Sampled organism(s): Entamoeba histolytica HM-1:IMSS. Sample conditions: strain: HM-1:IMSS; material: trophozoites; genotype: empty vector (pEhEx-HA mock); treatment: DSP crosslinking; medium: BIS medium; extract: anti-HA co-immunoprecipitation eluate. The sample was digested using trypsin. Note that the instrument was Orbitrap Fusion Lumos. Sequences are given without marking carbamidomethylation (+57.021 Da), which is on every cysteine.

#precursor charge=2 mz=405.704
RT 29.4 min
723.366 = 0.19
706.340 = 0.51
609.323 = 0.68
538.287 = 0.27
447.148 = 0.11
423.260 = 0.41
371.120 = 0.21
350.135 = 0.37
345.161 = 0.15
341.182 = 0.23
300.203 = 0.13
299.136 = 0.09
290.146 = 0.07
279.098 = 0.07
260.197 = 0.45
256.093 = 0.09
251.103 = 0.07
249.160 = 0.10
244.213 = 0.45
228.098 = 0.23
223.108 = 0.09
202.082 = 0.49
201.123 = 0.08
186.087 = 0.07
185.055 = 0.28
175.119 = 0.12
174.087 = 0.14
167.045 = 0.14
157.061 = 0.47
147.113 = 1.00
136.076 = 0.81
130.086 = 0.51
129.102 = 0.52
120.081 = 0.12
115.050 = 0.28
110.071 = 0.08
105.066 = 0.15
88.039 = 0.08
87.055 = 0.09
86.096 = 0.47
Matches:
1. SNADYLK (prob. 0.99)
Explained intensity: 72%; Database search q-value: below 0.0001; Protein match: pyruvate dehydrogenase (NADP(+)) (EHI_051060, C4LTX6); Precursor neutral mass: 809.393 Da; Order taken from the database: none
Labelled peaks: {"Imm-L/I": 86.096, "Imm-N": 87.055, "Imm-D": 88.039, "y1-H2O": 129.102, "y1-NH3": 130.086, "Imm-Y": 136.076, "y1": 147.113, "a2": 174.087, "b2-NH3": 185.055, "int. NA": 186.087, "b2": 202.082, "int. DY-CO": 251.103, "b3-NH3": 256.093, "y2": 260.197, "int. DY": 279.098, "int. ADY": 350.135, "b4-NH3": 371.120, "y3": 423.260, "y4": 538.287, "y5": 609.323, "y6-NH3": 706.340, "y6": 723.366}